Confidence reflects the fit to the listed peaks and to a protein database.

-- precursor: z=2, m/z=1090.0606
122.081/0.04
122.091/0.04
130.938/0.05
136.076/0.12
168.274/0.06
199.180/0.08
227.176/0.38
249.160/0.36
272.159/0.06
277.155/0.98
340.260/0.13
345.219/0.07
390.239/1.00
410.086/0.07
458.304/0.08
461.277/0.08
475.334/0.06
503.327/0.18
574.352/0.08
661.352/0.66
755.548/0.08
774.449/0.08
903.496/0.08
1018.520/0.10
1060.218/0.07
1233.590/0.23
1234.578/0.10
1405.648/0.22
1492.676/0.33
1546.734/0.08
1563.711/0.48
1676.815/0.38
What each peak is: 390.239 -> b3, 277.155 -> b2, 661.352 -> y6, 1563.711 -> y15, 227.176 -> int(LL), 1676.815 -> y16, 249.160 -> a2, 1492.676 -> y14, 1233.590 -> y11, 1405.648 -> y13, 503.327 -> b4, 340.260 -> int(LLL), 136.076 -> immonium Y, 1018.520 -> y9, 199.180 -> int(LL-CO), 774.449 -> y7, 903.496 -> y8, 272.159 -> int(LAS)
Interpretation: YLLLLASGDSQDEISNEALK, probability 99%
PTMs: none
Theoretical neutral mass: 2178.1056 Da
Intensity explained: 86%
Bond coverage: 11 of 19
Neutral mass: 2178.107 Da
Stretches of unproven order: Y1-L2, G8-D9, S10-Q11, S15-K20

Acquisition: The study's record names Spodoptera frugiperda and Trichoplusia ni. Recorded for this sample: strain: High Five; material: cells; extract: tryptic peptides, high pH reversed-phase prefractionated; method: MaxQuant Andromeda peak list, HCD FTMS. The protein sample was treated with trypsin for digestion. These are deconvoluted peaks, so an ion of higher charge, the precursor included, can appear at its 1+ m/z.